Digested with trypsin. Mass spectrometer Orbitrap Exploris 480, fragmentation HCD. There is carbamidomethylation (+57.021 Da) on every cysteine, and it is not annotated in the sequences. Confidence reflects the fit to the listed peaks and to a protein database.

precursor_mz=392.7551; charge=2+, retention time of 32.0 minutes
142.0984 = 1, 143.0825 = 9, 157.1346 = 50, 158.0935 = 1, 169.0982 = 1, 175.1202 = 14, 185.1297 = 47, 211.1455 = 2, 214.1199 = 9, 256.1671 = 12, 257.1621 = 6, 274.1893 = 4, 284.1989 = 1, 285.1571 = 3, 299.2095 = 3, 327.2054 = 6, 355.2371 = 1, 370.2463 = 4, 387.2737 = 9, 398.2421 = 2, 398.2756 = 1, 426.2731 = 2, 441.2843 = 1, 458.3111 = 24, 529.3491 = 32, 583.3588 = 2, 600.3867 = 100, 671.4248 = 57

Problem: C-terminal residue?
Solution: Arginine [R].

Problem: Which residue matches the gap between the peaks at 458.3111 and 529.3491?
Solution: The separation is 71.0380, consistent with alanine (A) at residue mass 71.0371.

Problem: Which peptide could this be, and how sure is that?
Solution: LAAAALVR
Estimated probability: 99%

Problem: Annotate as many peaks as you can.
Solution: 175.1202 is y1 | 274.1893 is y2 | 387.2737 is y3 | 458.3111 is y4 | 529.3491 is y5 | 600.3867 is y6 | 671.4248 is y7 | 185.1297 is b2 | 256.1671 is b3 | 327.2054 is b4 | 398.2421 is b5 | 158.0935 is y1-NH3 | 257.1621 is y2-NH3 | 370.2463 is y3-NH3 | 441.2843 is y4-NH3 | 583.3588 is y6-NH3 | 157.1346 is a2 | 299.2095 is a4 | 143.0825 is internal-AA | 214.1199 is internal-AAA | 284.1989 is internal-ALV | 285.1571 is internal-AAAA | 355.2371 is internal-AALV

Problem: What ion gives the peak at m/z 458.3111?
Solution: What appears at m/z 458.3111 is y4, namely the last 4 residues (ALVR), charge 1+.

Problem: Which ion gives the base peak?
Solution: The ion observed at m/z 600.3867 is y6. It represents the last 6 residues (AAALVR), charge 1+.

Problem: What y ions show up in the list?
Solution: y1, y2, y3, y4, y5, y6 and y7.